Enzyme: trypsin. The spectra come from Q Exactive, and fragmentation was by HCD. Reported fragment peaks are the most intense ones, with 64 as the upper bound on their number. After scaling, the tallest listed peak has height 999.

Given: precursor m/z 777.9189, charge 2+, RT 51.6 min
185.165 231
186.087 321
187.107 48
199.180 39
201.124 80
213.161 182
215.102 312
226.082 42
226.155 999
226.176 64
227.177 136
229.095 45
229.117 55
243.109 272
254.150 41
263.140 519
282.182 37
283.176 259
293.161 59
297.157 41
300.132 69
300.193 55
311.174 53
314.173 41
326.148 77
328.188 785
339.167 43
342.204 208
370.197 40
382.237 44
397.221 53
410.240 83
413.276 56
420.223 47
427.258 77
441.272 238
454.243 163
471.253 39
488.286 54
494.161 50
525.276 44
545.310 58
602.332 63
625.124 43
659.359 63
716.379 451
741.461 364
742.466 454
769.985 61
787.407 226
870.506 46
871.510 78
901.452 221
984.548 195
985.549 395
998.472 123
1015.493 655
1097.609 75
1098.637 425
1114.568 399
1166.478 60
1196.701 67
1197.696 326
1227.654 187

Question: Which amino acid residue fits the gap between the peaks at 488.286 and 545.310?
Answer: Peak-to-peak difference 57.024; matches glycine (G), residue mass 57.021.

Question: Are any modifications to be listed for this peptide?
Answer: No reportable modification.

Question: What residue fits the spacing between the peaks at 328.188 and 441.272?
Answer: The distance between the peaks is 113.084, which fits the residue mass of leucine or isoleucine (L/I), 113.084.

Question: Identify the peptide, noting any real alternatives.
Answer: {"VDILVNNAGGGGPKPF": "99%"}

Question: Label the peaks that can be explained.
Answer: 226.16 = internal PK, 328.19 = b3, 1015.49 = y11, 263.14 = y2, 716.38 = y8, 1114.57 = y12, 186.09 = internal NA, 215.10 = b2, 243.11 = internal NAG, 283.18 = internal GPK, 441.27 = b4, 185.17 = internal LV-CO, 787.41 = y9, 901.45 = y10, 342.20 = internal DIL, 1227.65 = y13, 213.16 = internal LV, 227.18 = internal IL, 998.47 = y11-NH3, 201.12 = internal DI-CO, 300.13 = internal NNA, 659.36 = y7, 602.33 = y6, 545.31 = y5, 413.28 = a4, 300.19 = a3, 229.12 = internal DI, 488.29 = y4, 187.11 = a2, 229.10 = internal NN, 471.25 = y4-NH3, 199.18 = internal IL-CO

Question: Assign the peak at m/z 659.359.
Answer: The ion y7 gives the peak at m/z 659.359; it corresponds to the last 7 residues (GGGPKPF), charge 1+.

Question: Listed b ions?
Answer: b2, b3 and b4.

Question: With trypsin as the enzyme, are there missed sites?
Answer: The peptide contains none.